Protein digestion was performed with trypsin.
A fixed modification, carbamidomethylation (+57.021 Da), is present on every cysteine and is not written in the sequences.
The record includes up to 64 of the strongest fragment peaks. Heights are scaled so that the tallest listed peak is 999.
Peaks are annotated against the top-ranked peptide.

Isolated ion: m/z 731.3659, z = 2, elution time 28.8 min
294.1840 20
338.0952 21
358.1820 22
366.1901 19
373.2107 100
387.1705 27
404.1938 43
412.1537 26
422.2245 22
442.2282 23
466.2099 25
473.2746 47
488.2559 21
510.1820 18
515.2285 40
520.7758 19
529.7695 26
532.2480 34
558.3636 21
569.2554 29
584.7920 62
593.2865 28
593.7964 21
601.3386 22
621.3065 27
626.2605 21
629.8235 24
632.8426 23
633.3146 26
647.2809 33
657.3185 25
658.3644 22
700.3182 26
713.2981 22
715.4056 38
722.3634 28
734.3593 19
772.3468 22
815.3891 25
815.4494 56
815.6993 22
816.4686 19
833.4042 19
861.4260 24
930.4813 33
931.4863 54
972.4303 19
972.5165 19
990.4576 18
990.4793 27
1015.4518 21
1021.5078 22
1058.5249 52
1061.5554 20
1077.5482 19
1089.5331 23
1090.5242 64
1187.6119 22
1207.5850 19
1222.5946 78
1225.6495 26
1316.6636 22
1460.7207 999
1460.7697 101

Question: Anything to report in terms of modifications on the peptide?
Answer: No.

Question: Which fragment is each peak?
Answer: y3 at 373.2107; y7 at 815.4494; y8 at 930.4813; y9 at 1058.5249; y9²⁺ at 529.7695; y10²⁺ at 593.7964; b4 at 404.1938; b5 at 532.2480; b6 at 647.2809; b8 at 861.4260; b9 at 990.4576; b10 at 1089.5331; y9-H2O²⁺ at 520.7758; y10-H2O²⁺ at 584.7920; b4-NH3 at 387.1705; b5-NH3 at 515.2285; b9-H2O at 972.4303; precursor-H2O²⁺ at 722.3634

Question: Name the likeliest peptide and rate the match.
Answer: FGAQQDTIEVPEK
Match confidence: 0.99

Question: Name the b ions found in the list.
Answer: b4, b5, b6, b8, b9 and b10.

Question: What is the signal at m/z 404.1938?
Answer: The peak at m/z 404.1938 is b4: the first 4 residues (FGAQ), charge 1+.

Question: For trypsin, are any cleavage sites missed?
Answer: Count: 0.

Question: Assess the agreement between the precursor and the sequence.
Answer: Calculated m/z 731.3646 implies an error of +1.7 ppm.